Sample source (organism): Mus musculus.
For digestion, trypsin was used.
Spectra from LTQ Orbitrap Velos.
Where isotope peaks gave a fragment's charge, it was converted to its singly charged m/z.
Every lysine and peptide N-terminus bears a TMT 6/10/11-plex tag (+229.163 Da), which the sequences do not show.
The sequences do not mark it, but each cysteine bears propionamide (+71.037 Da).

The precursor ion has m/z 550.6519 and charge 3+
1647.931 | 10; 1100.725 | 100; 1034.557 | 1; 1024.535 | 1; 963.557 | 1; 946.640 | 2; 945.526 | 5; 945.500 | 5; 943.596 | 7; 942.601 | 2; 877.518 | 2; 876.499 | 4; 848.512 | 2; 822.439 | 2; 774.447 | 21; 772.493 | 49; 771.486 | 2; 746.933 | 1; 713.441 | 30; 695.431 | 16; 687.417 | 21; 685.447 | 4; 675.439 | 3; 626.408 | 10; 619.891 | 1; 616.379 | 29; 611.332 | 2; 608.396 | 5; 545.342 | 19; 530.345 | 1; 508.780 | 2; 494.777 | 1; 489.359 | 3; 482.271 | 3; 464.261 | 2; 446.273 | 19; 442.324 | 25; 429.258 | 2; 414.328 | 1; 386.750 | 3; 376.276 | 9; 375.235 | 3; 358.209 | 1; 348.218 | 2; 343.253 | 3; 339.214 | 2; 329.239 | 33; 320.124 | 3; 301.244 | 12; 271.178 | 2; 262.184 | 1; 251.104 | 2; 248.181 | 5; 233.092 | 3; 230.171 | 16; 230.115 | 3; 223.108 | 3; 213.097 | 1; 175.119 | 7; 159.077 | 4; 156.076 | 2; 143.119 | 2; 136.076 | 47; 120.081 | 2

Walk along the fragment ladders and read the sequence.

The precursor at m/z 550.6519, charge 3+, has a neutral mass of 1648.934 Da.

We read the y series from the C-terminus, starting from water plus a proton (19.018):
y1 175.119: +156.101 = R
y3 375.235: +200.116 = a gap (could be L/I + S, or T + V, in either order)
y4 446.273: +71.038 = A
y5 545.342: +99.069 = V
y6 616.379: +71.037 = A
y7 687.417: +71.038 = A
y8 774.447: +87.030 = S
y10 1024.535: +250.088 = a gap (could be S + Y, in either order)
From the last y ion to the whole peptide (MH+): 625.41 = a gap (residues unknown)

Series: b; read from: N-terminus; start: a proton (1.007):
b1 343.253: +342.246 = L/I with the terminal +229.16
b2 442.324: +99.071 = V
b4 626.408: +184.084 = a gap (could be P + S, in either order)
b5 713.441: +87.033 = S
b6 876.499: +163.058 = Y

So far the sequence reads LV(184.084 Da)SYSAAVA(200.116 Da)R, with masses in place of the unread parts. I and L are not distinguished.

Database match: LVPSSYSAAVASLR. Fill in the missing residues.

PS weighs 184.085, for the gap of 184.084.
SL weighs 200.116, for the gap of 200.116.
Its calculated mass is 1648.935 Da, and the precursor gives 1648.934.

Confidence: 99%
Marked peaks:
  136.076 Imm-Y
  159.077 int(SA)
  175.119 y_1
  223.108 int(SY-28)
  230.115 int(SAA)
  230.171 cleaved tag
  233.092 int(SY-18)
  251.104 int(SY)
  271.178 y_2-17
  343.253 b_1
  358.209 y_3-17
  375.235 y_3
  414.328 a_2
  442.324 b_2
  446.273 y_4
  545.342 y_5
  608.396 b_4-18
  616.379 y_6
  626.408 b_4
  685.447 a_5
  687.417 y_7
  695.431 b_5-18
  713.441 b_5
  774.447 y_8
  848.512 a_6
  876.499 b_6
  945.526 b_7-18
  1024.535 y_10